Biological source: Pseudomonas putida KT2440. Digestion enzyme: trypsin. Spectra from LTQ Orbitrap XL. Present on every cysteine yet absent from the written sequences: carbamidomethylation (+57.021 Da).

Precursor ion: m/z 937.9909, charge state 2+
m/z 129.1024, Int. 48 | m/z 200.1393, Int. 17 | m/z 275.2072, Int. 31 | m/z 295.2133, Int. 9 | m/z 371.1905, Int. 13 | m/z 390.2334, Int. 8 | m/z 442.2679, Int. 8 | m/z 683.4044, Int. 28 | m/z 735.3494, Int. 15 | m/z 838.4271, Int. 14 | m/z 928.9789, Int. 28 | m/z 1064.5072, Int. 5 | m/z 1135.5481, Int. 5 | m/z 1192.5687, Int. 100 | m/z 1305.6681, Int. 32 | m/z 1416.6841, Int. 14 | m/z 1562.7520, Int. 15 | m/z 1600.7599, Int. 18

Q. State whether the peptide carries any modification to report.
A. Negative.

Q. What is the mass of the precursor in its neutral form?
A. The calculation (m/z − 1.00728) × 2 returns 1873.967 Da.

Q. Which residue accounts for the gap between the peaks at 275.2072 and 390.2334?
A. The difference is 115.0262, which corresponds to aspartate (D), residue mass 115.0269.

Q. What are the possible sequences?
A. AKLEQIGADTITDEDKK (0.99)

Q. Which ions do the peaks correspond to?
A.
- y(1)-H2O, 129.1024
- b(2), 200.1393
- y(2), 275.2072
- b(3)-H2O, 295.2133
- int LEQ, 371.1905
- y(3), 390.2334
- b(4), 442.2679
- b(6), 683.4044
- y(6), 735.3494
- y(15)++, 838.4271
- parent-H2O++, 928.9789
- y(9), 1064.5072
- y(10), 1135.5481
- y(11), 1192.5687
- y(13)-NH3, 1416.6841
- y(14), 1562.7520
- b(15), 1600.7599

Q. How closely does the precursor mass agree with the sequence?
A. m/z (calc) = 937.9889; error = +2.1 ppm.

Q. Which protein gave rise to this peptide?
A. Membrane fusion protein (MFP) family protein (PP_0166, Q88RG4), residues 382 to 398.